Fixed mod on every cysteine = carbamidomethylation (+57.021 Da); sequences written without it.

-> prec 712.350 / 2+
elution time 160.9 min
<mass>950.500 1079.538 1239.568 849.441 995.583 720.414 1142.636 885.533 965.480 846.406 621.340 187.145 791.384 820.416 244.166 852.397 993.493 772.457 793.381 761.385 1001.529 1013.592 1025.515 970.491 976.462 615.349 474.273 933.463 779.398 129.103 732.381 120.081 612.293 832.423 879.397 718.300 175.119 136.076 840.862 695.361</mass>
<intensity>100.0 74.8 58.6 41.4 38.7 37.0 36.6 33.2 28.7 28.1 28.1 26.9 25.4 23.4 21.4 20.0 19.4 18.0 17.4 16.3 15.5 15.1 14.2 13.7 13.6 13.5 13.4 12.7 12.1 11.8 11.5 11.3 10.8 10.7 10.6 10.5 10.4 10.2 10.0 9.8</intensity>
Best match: ALCETEVFDALR
Estimated confidence: 99%
Chemical formula: C61H98N16O21S | Bonds covered: 8 of 11 | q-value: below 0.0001 | Source protein: Kelch motif domain-containing protein (BN1205_072700, B9QAT4) | Species: Toxoplasma gondii | Residues whose order the peaks leave open: A1-L2, D9-L11
Annotation: 175.119 is y1; 474.273 is y4; 621.340 is y5; 720.414 is y6; 849.441 is y7; 950.500 is y8; 1079.538 is y9; 1239.568 is y10; 832.423 is y7-NH3; 933.463 is y8-NH3; 120.081 is F immonium

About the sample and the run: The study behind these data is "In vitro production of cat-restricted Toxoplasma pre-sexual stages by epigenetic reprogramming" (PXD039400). Organisms in this study: Homo sapiens and Toxoplasma gondii RH. Recorded for this sample: strain: RH AP2XII-1 mAID / AP2XI-2 mAID; material: infected human foreskin fibroblast cells; genotype: AP2XII-1 and AP2XI-2 conditional double knockdown (auxin-inducible degron); treatment: indole-3-acetic acid (AP2 depletion); time: 48 h; medium: DMEM with 10% fetal bovine serum. Proteins were cut into peptides with trypsin. Source instrument: Q Exactive HF.